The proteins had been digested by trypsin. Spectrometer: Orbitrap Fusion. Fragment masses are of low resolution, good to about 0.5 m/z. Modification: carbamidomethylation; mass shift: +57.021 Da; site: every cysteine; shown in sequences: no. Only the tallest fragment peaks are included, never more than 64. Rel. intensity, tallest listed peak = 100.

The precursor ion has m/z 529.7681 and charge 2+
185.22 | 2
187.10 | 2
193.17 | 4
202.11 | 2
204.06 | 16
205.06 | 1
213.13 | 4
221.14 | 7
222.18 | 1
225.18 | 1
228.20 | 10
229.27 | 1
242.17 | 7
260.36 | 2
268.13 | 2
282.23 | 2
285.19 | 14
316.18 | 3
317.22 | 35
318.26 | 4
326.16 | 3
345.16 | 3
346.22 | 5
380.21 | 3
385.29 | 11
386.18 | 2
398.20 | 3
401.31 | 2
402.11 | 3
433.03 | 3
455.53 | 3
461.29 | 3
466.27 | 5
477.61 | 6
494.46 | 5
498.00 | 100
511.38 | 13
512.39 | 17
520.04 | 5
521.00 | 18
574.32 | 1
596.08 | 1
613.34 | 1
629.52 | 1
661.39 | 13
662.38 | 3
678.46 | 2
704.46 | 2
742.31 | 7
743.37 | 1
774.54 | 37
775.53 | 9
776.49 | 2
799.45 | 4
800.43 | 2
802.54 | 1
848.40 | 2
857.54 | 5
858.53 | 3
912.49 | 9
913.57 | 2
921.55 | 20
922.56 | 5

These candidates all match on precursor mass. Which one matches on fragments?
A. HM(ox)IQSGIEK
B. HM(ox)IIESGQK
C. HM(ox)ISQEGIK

C. Matched fragment ions of the b and y series: 8 for A, 8 for B and 13 for C.

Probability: 99%
Ions assigned: y(2)-H2O = 242.17 | b(2) = 285.19 | y(3) = 317.22 | b(3)-H2O = 380.21 | b(3) = 398.20 | y(8)(2+) = 461.29 | prec-H2O(2+) = 521.00 | b(5) = 613.34 | y(6) = 661.39 | y(6) iso1 = 662.38 | b(6) = 742.31 | b(6) iso1 = 743.37 | y(7) = 774.54 | y(7) iso1 = 775.53 | b(7) = 799.45 | b(7) iso1 = 800.43 | b(8) = 912.49 | b(8) iso1 = 913.57 | y(8) = 921.55 | y(8) iso1 = 922.56